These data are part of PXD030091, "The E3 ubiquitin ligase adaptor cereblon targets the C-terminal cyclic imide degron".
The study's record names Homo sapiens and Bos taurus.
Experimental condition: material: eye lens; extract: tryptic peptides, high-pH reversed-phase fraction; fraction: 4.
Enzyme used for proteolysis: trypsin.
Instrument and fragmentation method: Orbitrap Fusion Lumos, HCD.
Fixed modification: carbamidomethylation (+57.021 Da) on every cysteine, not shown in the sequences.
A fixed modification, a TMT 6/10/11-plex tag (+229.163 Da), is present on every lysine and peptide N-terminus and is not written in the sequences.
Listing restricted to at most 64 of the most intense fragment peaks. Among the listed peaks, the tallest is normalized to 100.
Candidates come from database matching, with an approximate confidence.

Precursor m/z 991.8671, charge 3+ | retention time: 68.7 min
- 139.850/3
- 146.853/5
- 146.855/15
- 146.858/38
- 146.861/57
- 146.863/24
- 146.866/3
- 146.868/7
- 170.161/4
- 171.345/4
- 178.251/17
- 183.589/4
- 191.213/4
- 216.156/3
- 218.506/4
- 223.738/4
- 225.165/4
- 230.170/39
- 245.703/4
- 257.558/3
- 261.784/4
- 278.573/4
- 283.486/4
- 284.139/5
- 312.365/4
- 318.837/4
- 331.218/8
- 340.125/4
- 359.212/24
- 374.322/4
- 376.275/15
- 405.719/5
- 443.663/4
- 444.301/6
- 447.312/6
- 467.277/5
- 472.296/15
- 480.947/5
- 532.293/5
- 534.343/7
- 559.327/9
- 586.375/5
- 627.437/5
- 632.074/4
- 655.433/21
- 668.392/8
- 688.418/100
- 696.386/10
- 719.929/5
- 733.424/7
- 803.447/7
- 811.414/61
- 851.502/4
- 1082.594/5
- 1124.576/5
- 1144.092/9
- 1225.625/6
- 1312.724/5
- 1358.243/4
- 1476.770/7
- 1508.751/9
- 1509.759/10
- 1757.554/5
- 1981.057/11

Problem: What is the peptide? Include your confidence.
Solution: EISHDPSLKPWTASYDPGSAK 0.99

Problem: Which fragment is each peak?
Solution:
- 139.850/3 [?]
- 146.853/5 [?]
- 146.855/15 [?]
- 146.858/38 [?]
- 146.861/57 [?]
- 146.863/24 [?]
- 146.866/3 [?]
- 146.868/7 [?]
- 170.161/4 [?]
- 171.345/4 [?]
- 178.251/17 [?]
- 183.589/4 [?]
- 191.213/4 [?]
- 216.156/3 [?]
- 218.506/4 [?]
- 223.738/4 [?]
- 225.165/4 [?]
- 230.170/39 [intact tag]
- 245.703/4 [?]
- 257.558/3 [?]
- 261.784/4 [?]
- 278.573/4 [?]
- 283.486/4 [?]
- 284.139/5 [PW internal]
- 312.365/4 [?]
- 318.837/4 [?]
- 331.218/8 [a1]
- 340.125/4 [SHD internal]
- 359.212/24 [b1]
- 374.322/4 [?]
- 376.275/15 [y1]
- 405.719/5 [?]
- 443.663/4 [?]
- 444.301/6 [a2]
- 447.312/6 [y2]
- 467.277/5 [?]
- 472.296/15 [b2]
- 480.947/5 [?]
- 532.293/5 [?]
- 534.343/7 [y3]
- 559.327/9 [b3]
- 586.375/5 [?]
- 627.437/5 [?]
- 632.074/4 [?]
- 655.433/21 [PSLK internal]
- 668.392/8 [a4]
- 688.418/100 [y5]
- 696.386/10 [b4]
- 719.929/5 [?]
- 733.424/7 [b9²⁺]
- 803.447/7 [y6]
- 811.414/61 [b5]
- 851.502/4 [?]
- 1082.594/5 [?]
- 1124.576/5 [y9]
- 1144.092/9 [?]
- 1225.625/6 [y10]
- 1312.724/5 [?]
- 1358.243/4 [?]
- 1476.770/7 [?]
- 1508.751/9 [y12]
- 1509.759/10 [y12 13C]
- 1757.554/5 [?]
- 1981.057/11 [?]

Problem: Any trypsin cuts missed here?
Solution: None present.